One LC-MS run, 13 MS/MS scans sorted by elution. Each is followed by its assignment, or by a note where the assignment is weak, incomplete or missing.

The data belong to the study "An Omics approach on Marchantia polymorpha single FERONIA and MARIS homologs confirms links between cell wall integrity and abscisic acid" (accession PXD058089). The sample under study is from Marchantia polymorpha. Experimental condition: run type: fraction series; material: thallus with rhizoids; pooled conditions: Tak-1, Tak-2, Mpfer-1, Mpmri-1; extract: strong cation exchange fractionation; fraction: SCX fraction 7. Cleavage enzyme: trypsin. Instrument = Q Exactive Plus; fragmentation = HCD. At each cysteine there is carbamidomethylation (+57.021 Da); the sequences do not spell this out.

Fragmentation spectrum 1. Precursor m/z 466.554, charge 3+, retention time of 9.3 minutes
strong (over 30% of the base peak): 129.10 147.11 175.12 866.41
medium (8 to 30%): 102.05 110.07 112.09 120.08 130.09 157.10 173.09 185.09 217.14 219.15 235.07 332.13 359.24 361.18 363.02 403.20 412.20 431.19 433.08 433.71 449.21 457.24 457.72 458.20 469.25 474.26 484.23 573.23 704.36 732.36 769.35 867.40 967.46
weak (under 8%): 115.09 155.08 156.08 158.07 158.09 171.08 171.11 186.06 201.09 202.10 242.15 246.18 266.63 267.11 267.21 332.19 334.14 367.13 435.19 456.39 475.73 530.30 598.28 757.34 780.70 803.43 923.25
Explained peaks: 102.05 immonium E | 110.07 immonium H | 129.10 y1-H2O | 130.09 y1-NH3 | 147.11 y1 | 157.10 a2 | 185.09 b2 | 332.13 b3 | 332.19 y3 | 334.14 internal SM[Oxidation]V | 431.19 b4 | 433.71 y8^2 | 435.19 internal SM[Oxidation]VT | 469.25 y4 | 484.23 y9^2 | 598.28 y11-H2O^2 | 769.35 y7 | 866.41 y8 | 967.46 y9
Ranked matches: {"PSM[Oxidation]VTPGNEHGQK": "highly likely, 95%"}
Molecular formula: C57H92N18O21S; Share of listed intensity explained: 42%; Residues the ladder does not order: P1-S2, G7-E9, G11-Q12

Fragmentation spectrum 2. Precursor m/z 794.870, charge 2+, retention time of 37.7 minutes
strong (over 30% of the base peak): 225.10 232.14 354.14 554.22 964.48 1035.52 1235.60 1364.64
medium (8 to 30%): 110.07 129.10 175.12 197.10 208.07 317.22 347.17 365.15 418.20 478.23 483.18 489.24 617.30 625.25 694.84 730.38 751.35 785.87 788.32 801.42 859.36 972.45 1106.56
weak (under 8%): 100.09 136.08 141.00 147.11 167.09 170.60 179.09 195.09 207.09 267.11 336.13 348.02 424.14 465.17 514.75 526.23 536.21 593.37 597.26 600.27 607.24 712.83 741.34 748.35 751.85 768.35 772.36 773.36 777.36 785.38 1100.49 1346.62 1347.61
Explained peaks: 110.07 immonium H | 136.08 immonium Y | 175.12 y1 | 197.10 a2 | 207.09 b2-H2O | 225.10 b2 | 232.14 y2 | 267.11 internal HE | 336.13 b3-H2O | 347.17 y3 | 354.14 b3 | 418.20 y4 | 465.17 b4-H2O | 483.18 b4 | 489.24 y5 | 536.21 b5-H2O | 554.22 b5 | 597.26 a6 | 600.27 y6-NH3 | 607.24 b6-H2O | 617.30 y6 | 625.25 b6 | 730.38 y7 | 751.35 y14^2 | 785.87 prec-H2O^2 | 788.32 b7 | 801.42 y8 | 859.36 b8 | 964.48 y9 | 972.45 b9 | 1035.52 y10 | 1100.49 b10 | 1106.56 y11 | 1235.60 y12 | 1346.62 y13-H2O | 1347.61 y13-NH3 | 1364.64 y13
Ranked matches: {"SHEEAAYAIQAAN[Deamidated]GR": "almost certain, 99%"}
Molecular formula: C66H101N21O25; Share of listed intensity explained: 83%; Residues the ladder does not order: none

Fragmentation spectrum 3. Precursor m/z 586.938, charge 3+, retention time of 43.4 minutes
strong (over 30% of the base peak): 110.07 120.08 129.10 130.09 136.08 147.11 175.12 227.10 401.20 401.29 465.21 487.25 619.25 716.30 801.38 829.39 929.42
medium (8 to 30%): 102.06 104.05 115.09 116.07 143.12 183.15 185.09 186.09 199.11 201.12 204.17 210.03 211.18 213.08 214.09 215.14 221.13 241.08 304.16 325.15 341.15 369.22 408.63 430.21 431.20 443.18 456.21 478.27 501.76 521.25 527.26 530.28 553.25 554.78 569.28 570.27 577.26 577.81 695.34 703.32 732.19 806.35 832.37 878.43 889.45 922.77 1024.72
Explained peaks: 102.06 immonium E | 104.05 immonium M | 129.10 y1-H2O | 130.09 y1-NH3 | 147.11 y1 | 341.15 internal PNE | 443.18 internal PETD | 456.21 y8-H2O^2 | 465.21 y8^2 | 487.25 y4 | 619.25 b5 | 703.32 y6 | 716.30 b6 | 806.35 b14^2 | 829.39 b7 | 929.42 y8
Ranked matches: {"SMREDPLPETDPNEK at M+1": "almost certain, 99%"}
Molecular formula: C72H116N20O29S; Share of listed intensity explained: 43%; Residues the ladder does not order: S1-D5, P8-E9, T10-D11, P12-E14

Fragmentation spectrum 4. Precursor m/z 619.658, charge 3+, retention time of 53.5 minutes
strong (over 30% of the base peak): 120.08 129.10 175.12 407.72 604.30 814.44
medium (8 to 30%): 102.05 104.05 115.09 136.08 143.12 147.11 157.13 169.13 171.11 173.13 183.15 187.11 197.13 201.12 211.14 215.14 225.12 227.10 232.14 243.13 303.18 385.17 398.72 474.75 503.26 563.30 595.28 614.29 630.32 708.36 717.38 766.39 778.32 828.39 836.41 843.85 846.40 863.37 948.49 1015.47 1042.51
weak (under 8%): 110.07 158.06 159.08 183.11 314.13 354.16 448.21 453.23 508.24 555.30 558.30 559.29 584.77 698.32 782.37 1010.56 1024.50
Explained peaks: 102.05 immonium E | 104.05 immonium M | 159.08 internal AS | 169.13 internal PV-CO | 175.12 y1 | 197.13 internal PV | 211.14 b2-NH3 | 215.14 internal LT | 227.10 internal EP | 303.18 y2 | 314.13 internal SEP | 385.17 internal ASEP | 398.72 y7-H2O^2 | 407.72 y7^2 | 503.26 y4 | 559.29 b5 | 604.30 y5 | 630.32 b6 | 717.38 y6 | 814.44 y7 | 828.39 b8-H2O | 846.40 b8 | 1010.56 y9
Ranked matches: {"VKEAMASEPVPLTAEQR at M+1": "almost certain, 99%"}
Molecular formula: C79H134N22O27S; Share of listed intensity explained: 49%; Residues the ladder does not order: V1-M5, S7-E8, P9-V10, A14-E15

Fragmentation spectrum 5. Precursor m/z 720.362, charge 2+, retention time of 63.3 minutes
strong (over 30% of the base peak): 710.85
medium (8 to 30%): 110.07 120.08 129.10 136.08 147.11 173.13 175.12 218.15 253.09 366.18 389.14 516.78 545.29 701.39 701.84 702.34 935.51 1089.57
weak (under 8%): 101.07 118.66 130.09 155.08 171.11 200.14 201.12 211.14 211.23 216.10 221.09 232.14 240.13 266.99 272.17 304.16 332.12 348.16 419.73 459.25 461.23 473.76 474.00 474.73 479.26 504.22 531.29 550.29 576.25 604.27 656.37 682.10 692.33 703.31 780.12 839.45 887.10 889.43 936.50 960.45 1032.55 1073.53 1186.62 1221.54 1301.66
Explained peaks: 110.07 immonium H | 129.10 y1-H2O | 130.09 y1-NH3 | 147.11 y1 | 200.14 y2-H2O | 201.12 y2-NH3 | 218.15 y2 | 253.09 b2 | 348.16 b3-H2O | 366.18 b3 | 461.23 y5 | 479.26 b4 | 550.29 b5 | 576.25 y6 | 710.85 prec-H2O^2 | 889.43 y9 | 960.45 y10 | 1073.53 y11 | 1186.62 y12 | 1301.66 y13
Ranked matches: {"HDLLAAELDGADAK at M+1": "almost certain, 99%"}
Molecular formula: C61H99N17O23; Share of listed intensity explained: 44%; Residues the ladder does not order: A6-L8, G10-D12

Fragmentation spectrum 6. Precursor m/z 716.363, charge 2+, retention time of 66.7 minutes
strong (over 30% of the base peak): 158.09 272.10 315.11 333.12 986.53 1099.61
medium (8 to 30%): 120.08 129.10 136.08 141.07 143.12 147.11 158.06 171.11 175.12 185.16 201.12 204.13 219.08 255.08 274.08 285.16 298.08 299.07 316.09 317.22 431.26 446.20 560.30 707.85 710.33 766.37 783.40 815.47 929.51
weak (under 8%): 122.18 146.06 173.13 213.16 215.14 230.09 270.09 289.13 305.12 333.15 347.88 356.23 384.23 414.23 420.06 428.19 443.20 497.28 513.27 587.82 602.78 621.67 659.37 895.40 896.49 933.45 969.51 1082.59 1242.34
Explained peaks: 129.10 y1-H2O | 143.12 internal IG-CO | 147.11 y1 | 171.11 internal IG | 204.13 y2 | 285.16 internal IGN | 305.12 a2 | 315.11 b2-H2O | 316.09 b2-NH3 | 317.22 y3 | 333.12 b2 | 384.23 internal IGNV | 414.23 y4-NH3 | 428.19 b3-H2O | 431.26 y4 | 446.20 b3 | 560.30 y5 | 659.37 y6 | 707.85 prec-NH3^2 | 815.47 y8 | 929.51 y9 | 969.51 y10-NH3 | 986.53 y10 | 1082.59 y11-NH3 | 1099.61 y11
Ranked matches: {"NW[Dioxidation]IGNVGVENIGK": "highly likely, 90%"}
Molecular formula: C62H98N18O21; Share of listed intensity explained: 61%; Residues the ladder does not order: N1-W2, V6-G7

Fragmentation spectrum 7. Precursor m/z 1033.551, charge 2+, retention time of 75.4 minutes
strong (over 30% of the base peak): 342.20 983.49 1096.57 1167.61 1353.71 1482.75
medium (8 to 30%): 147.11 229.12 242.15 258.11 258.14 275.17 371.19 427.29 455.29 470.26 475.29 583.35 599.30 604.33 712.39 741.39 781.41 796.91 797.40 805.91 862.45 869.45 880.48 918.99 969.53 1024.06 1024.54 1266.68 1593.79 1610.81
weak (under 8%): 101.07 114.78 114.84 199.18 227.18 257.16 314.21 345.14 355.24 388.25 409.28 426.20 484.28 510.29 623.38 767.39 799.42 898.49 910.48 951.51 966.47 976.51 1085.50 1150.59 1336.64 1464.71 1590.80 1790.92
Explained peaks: 101.07 immonium Q | 147.11 y1 | 199.18 internal LI-CO | 227.18 internal LI | 229.12 b2 | 242.15 internal IQ | 257.16 y2-H2O | 258.11 internal QE | 258.14 y2-NH3 | 275.17 y2 | 314.21 a3 | 342.20 b3 | 345.14 internal QES | 355.24 internal LIQ | 371.19 internal IQE | 388.25 y3 | 427.29 a4 | 455.29 b4 | 470.26 internal DLIQ | 475.29 y4 | 484.28 internal LIQE | 583.35 b5 | 604.33 y5 | 712.39 b6 | 741.39 y6 | 781.41 b7-H2O | 796.91 y14-H2O^2 | 797.40 y14-NH3^2 | 799.42 b7 | 805.91 y14^2 | 862.45 y15^2 | 869.45 y7 | 880.48 b8-H2O | 898.49 b8 | 910.48 y16-NH3^2 | 918.99 y16^2 | 951.51 b9-H2O | 966.47 y8-NH3 | 969.53 b9 | 976.51 y17^2 | 983.49 y8 | 1024.54 prec-NH3^2 | 1096.57 y9 | 1150.59 y10-NH3 | 1167.61 y10 | 1266.68 y11 | 1353.71 y12 | 1482.75 y13 | 1593.79 y14-NH3 | 1610.81 y14 | 1790.92 b16
Ranked matches: {"IDLIQESVAINQHESIQK at M+1": "almost certain, 99%"}
Molecular formula: C89H149N25O31; Share of listed intensity explained: 91%; Residues the ladder does not order: none

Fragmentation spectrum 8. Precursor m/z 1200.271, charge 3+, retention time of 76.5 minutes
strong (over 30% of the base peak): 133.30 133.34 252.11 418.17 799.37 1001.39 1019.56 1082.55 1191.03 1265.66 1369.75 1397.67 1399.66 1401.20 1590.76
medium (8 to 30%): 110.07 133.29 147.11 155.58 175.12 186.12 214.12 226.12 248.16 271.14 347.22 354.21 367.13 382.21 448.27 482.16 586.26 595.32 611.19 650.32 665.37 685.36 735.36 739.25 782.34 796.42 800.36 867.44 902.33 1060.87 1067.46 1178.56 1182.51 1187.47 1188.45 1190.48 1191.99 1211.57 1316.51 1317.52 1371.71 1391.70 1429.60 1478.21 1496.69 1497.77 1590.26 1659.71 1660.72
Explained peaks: 110.07 immonium H | 175.12 y1 | 186.12 a2 | 214.12 b2 | 226.12 internal PAG | 271.14 b3 | 382.21 internal PQGV | 418.17 b4 | 665.37 y7 | 782.34 b8-NH3 | 799.37 b8 | 1019.56 y11 | 1265.66 y26^2 | 1369.75 y15
Ranked matches: {"NVGM[Oxidation]PQGVPGNPPLGQHGQSMQPGPVPGSLPAGPPAR at M+2": "highly likely, 85%"}
Molecular formula: C155H246N48O47S2; Share of listed intensity explained: 27%; Residues the ladder does not order: N1-V2, P5-V8, P9-N11, P12-Q22, P23-V26, P27-L30, P31-A36

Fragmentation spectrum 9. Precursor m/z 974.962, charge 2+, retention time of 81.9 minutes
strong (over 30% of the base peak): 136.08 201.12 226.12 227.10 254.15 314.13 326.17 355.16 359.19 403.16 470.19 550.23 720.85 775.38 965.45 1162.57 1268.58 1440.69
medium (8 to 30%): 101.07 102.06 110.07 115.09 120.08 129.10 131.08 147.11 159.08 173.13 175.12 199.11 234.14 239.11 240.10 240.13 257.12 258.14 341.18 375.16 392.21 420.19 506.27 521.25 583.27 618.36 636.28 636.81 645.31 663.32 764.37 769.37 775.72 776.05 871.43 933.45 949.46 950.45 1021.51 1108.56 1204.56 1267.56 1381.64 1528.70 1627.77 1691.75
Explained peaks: 101.07 a1 | 120.08 immonium F | 136.08 immonium Y | 175.12 y1 | 239.11 b2-H2O | 240.10 b2-NH3 | 257.12 b2 | 359.19 internal SASL | 403.16 b3-NH3 | 420.19 b3 | 506.27 y4 | 550.23 b4-NH3 | 663.32 b5-NH3 | 764.37 y13^2
Ranked matches: {"QQYFLCSASLQDIM[Oxidation]AR at M+2": "more likely than not, 75%", "QQYFLCSASLQ[Deamidated]DIM[Oxidation]AR at M+1": "less likely, 10%"}

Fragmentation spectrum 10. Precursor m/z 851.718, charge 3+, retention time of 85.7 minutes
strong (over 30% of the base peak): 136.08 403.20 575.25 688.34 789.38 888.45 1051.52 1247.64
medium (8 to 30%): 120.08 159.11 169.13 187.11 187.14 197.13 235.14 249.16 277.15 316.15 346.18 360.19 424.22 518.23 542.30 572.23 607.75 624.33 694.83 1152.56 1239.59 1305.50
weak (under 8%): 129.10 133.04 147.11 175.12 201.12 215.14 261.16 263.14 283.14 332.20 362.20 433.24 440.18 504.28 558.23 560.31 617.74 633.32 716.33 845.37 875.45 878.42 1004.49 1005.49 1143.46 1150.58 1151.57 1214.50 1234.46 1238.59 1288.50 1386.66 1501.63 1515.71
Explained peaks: 120.08 immonium F | 133.04 immonium C(cam) | 136.08 immonium Y | 169.13 internal PV-CO | 175.12 y1 | 187.14 internal TI-CO | 197.13 internal PV | 201.12 internal VT | 215.14 internal TI | 235.14 internal VY-CO | 249.16 a2 | 263.14 internal VY | 277.15 b2 | 360.19 internal PVY | 403.20 y4 | 424.22 b3 | 440.18 internal FYE | 518.23 y5 | 558.23 y6-NH3 | 560.31 internal PVYVT | 575.25 y6 | 624.33 y12^2 | 688.34 y7 | 716.33 b5 | 789.38 y8 | 845.37 b6 | 888.45 y9 | 1051.52 y10 | 1150.58 y11 | 1151.57 y11 M+1 | 1234.46 b9 | 1247.64 y12 | 1305.50 b10 | 1501.63 b12
Ranked matches: {"LYFYEEDNCAPVYVTIGDGGNR at M+1": "almost certain, 99%"}
Molecular formula: C113H162N28O38S; Share of listed intensity explained: 76%; Residues the ladder does not order: L1-Y2, Y4-E5, D7-C9, G19-N21

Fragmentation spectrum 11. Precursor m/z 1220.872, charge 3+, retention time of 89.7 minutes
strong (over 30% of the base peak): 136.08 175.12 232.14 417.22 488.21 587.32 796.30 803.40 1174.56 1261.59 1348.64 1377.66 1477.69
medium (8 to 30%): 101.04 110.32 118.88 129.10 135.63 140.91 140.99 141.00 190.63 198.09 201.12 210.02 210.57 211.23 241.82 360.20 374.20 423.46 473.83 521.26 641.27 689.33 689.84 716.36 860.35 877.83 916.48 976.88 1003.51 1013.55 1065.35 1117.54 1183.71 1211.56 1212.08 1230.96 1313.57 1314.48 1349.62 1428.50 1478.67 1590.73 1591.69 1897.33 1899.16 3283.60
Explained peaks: 136.08 immonium Y | 175.12 y1 | 201.12 internal SI | 232.14 y2 | 360.20 y3 | 417.22 y4 | 488.21 b5 | 587.32 y6 | 716.36 y7 | 803.40 y8 | 860.35 b9 | 916.48 y9 | 1003.51 y10 | 1117.54 y11 | 1174.56 y12 | 1261.59 y13 | 1314.48 b12 | 1348.64 y14 | 1477.69 y15 | 1590.73 y16
Ranked matches: {"IGMADPM[Oxidation]GACMYNYYASGVLESSGNSISEGIGQGR at M+2": "more likely than not, 80%", "IGMADPMGACM[Oxidation]YNYYASGVLESSGNSISEGIGQGR at M+2": "less likely, 5%"}

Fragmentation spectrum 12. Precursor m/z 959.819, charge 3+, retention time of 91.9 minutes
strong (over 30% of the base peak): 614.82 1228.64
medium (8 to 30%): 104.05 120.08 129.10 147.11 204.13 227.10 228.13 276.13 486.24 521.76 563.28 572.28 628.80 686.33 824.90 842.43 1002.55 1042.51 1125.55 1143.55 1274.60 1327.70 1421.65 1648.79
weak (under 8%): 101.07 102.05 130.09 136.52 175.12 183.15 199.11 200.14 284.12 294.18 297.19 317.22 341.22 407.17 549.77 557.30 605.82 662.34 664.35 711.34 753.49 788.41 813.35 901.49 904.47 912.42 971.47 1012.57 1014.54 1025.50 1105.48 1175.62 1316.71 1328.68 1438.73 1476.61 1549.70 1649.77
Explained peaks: 101.07 immonium Q | 102.05 immonium E | 104.05 immonium M | 120.08 b3-H2O^2 | 129.10 y1-H2O | 130.09 y1-NH3 | 147.11 y1 | 199.11 internal PE-CO | 200.14 internal QV-CO | 204.13 y2 | 227.10 internal PE | 228.13 internal QV | 276.13 internal FQ | 317.22 y3 | 407.17 internal MFQ | 486.24 b10^2 | 521.76 b11^2 | 557.30 b6 | 563.28 b12-H2O^2 | 572.28 b12^2 | 605.82 y11-H2O^2 | 614.82 y11^2 | 628.80 b13-H2O^2 | 664.35 y12^2 | 686.33 b7 | 711.34 b14^2 | 788.41 y7 | 824.90 b16^2 | 842.43 b9 | 901.49 y8 | 971.47 b10 | 1002.55 y9 | 1025.50 b11-NH3 | 1042.51 b11 | 1125.55 b12-H2O | 1143.55 b12 | 1228.64 y11 | 1274.60 b13 | 1327.70 y12 | 1421.65 b14 | 1438.73 y13-NH3 | 1549.70 b15 | 1648.79 b16
Ranked matches: {"KGANSVEGVEATMFQVPETLNEEVLGK at M+1": "almost certain, 99%"}
Molecular formula: C124H202N32O44S; Share of listed intensity explained: 82%; Residues the ladder does not order: K1-V6, G8-V9, P17-E18, N21-V24

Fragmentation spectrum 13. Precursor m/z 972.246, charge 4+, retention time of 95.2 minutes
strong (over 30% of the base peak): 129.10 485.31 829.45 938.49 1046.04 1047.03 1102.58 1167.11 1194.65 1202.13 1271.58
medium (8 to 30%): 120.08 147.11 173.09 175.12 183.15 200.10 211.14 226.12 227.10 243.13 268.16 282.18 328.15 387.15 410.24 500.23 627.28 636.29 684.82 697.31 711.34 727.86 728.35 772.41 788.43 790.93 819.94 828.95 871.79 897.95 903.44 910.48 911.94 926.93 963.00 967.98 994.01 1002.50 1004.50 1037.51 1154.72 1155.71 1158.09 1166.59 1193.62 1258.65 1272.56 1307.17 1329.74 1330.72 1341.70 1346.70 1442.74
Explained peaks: 120.08 immonium F | 129.10 y1-H2O | 147.11 y1 | 173.09 internal AT | 183.15 internal PL-CO | 200.10 internal AQ | 211.14 internal PL | 243.13 internal EL | 268.16 internal GPL | 282.18 internal PLA | 387.15 b4 | 485.31 y5 | 500.23 b5 | 627.28 b12-H2O^2 | 636.29 b12^2 | 684.82 b13^2 | 772.41 y15^2 | 871.79 y25^3 | 938.49 y18^2 | 994.01 y19-NH3^2 | 1002.50 y19^2 | 1037.51 y20-NH3^2 | 1046.04 y20^2 | 1102.58 y21^2 | 1158.09 y22-NH3^2 | 1166.59 y33^3 | 1193.62 y23-NH3^2 | 1202.13 y23^2 | 1258.65 y12 | 1271.58 b12 | 1307.17 y25^2
Ranked matches: {"AADELKPDSETNPLAQLSQGFQATIQTATKEDGPLAK at M+2": "highly likely, 90%"}
Molecular formula: C167H271N45O61; Share of listed intensity explained: 53%; Residues the ladder does not order: A1-E4, K6-N12, A15-Q16, G20-Q22, A23-I25, Q26-D32, G33-A36